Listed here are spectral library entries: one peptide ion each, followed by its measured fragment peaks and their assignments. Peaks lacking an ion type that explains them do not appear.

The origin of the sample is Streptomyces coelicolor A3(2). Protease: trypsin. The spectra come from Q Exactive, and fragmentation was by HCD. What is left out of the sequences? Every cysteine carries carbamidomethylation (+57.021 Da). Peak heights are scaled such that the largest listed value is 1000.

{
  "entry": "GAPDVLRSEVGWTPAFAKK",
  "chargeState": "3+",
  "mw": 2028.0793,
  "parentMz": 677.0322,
  "peak_mz": [101.071, 120.080, 129.101, 130.085, 147.112, 159.090, 275.205, 312.154, 316.164, 331.203, 387.200, 417.211, 493.306, 515.293, 564.347, 661.399, 762.443, 902.478, 902.973, 925.474, 1005.547],
  "rel": [294, 511, 1000, 181, 81, 502, 155, 65, 276, 144, 162, 61, 134, 51, 50, 627, 81, 63, 81, 54, 72],
  "assignment": ["a2", "immonium F", "y1-H2O", "y1-NH3", "y1", "immonium W", "y2", "PDV internal", "PAF internal", "y6(2+)", "PAFA internal", "TPAF internal", "y4", "PAFAK internal", "y5", "y6", "y7", "y16(2+)", "y16(2+) M+1", "b9", "y9"]
}
Assignment confidence: 99%

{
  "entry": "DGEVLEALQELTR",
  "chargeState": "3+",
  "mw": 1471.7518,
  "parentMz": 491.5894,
  "peak_mz": [101.071, 102.055, 145.060, 157.132, 158.091, 173.054, 173.091, 175.118, 185.128, 185.164, 187.071, 197.127, 201.085, 201.122, 213.158, 215.137, 229.116, 240.096, 242.149, 243.132, 258.107, 259.139, 274.100, 276.164, 284.085, 286.138, 302.095, 314.170, 342.200, 372.225, 383.153, 389.247, 401.166, 500.278, 518.289, 628.334, 629.320, 643.294, 646.348, 759.427, 830.466, 959.517],
  "rel": [177, 849, 350, 188, 274, 467, 79, 880, 63, 426, 286, 178, 71, 144, 320, 496, 175, 146, 65, 515, 174, 266, 71, 421, 174, 159, 884, 269, 64, 56, 54, 650, 242, 153, 998, 206, 686, 74, 1000, 284, 287, 203],
  "assignment": ["immonium Q", "immonium E", "a2", "AL-CO internal", "y1-NH3", "b2", "EA-CO internal", "y1", "AL internal", "VL-CO internal", "GE internal", "LT-H2O internal", "EA internal", "EV-CO internal", "VL internal", "LT internal", "EV internal", "QE-H2O internal", "LQ internal", "LE internal", "QE internal", "y2-NH3", "a3", "y2", "b3-H2O", "GEV internal", "b3", "LEA internal", "EVL internal", "y3-NH3", "b4-H2O", "y3", "b4", "y4-H2O", "y4", "y5-H2O", "y5-NH3", "b6", "y5", "y6", "y7", "y8"]
}
Assignment confidence: 99%

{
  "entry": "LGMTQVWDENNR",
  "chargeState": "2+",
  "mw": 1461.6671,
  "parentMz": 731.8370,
  "peak_mz": [101.071, 104.052, 112.086, 158.091, 159.090, 161.073, 171.111, 175.118, 189.068, 200.138, 205.099, 212.101, 215.083, 228.132, 230.112, 233.094, 272.104, 272.133, 289.159, 290.114, 302.111, 302.150, 329.179, 343.140, 361.149, 385.187, 386.172, 403.200, 513.244, 514.232, 515.216, 521.734, 531.254, 532.243, 630.237, 647.268, 816.316, 833.346, 915.390, 932.413, 1042.460, 1043.446, 1060.472, 1161.519, 1349.578],
  "rel": [67, 388, 31, 49, 92, 44, 97, 134, 62, 48, 42, 71, 77, 36, 287, 83, 118, 68, 47, 97, 31, 62, 51, 56, 31, 94, 60, 224, 39, 81, 43, 35, 31, 517, 33, 343, 71, 1000, 29, 578, 48, 141, 185, 165, 30],
  "assignment": ["immonium Q", "immonium M", "immonium R-NH3", "y1-NH3", "immonium W", "GM-CO internal", "b2", "y1", "GM internal", "QV-CO internal", "MT-CO internal", "TQ-H2O internal", "MT-H2O internal", "QV internal", "TQ internal", "MT internal", "GMT-H2O internal", "y2-NH3", "y2", "GMT internal", "WD internal", "b3", "TQV internal", "MTQ-H2O internal", "MTQ internal", "b4-H2O", "y3-NH3", "b4", "b5-H2O", "b5-NH3", "y4-NH3", "y8-H2O(2+)", "b5", "y4", "y5-NH3", "y5", "y6-NH3", "y6", "y7-NH3", "y7", "b9-H2O", "b9-NH3", "b9", "y9", "y11"]
}
Assignment confidence: 99%

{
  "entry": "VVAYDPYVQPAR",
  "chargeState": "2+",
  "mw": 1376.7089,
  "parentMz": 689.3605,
  "peak_mz": [101.071, 136.075, 141.101, 143.117, 169.096, 171.110, 171.148, 175.118, 199.143, 207.111, 233.127, 235.106, 261.122, 270.179, 279.096, 326.180, 343.204, 350.133, 360.191, 376.149, 415.725, 454.238, 471.260, 488.249, 570.332, 733.391, 830.445, 945.468, 1108.534, 1179.562],
  "rel": [93, 325, 31, 36, 20, 31, 579, 140, 487, 139, 157, 83, 140, 188, 34, 85, 145, 41, 37, 27, 29, 32, 134, 22, 78, 77, 1000, 102, 26, 121],
  "assignment": ["immonium Q", "immonium Y", "PA-CO internal", "VA-CO internal", "PA internal", "VA internal", "a2", "y1", "b2", "AY-CO internal", "PY-CO internal", "AY internal", "PY internal", "b3", "YD internal", "y3-NH3", "y3", "AYD internal", "PYV internal", "YDP internal", "y7(2+)", "y4-NH3", "y4", "PYVQ internal", "y5", "y6", "y7", "y8", "y9", "y10"]
}
Assignment confidence: 99%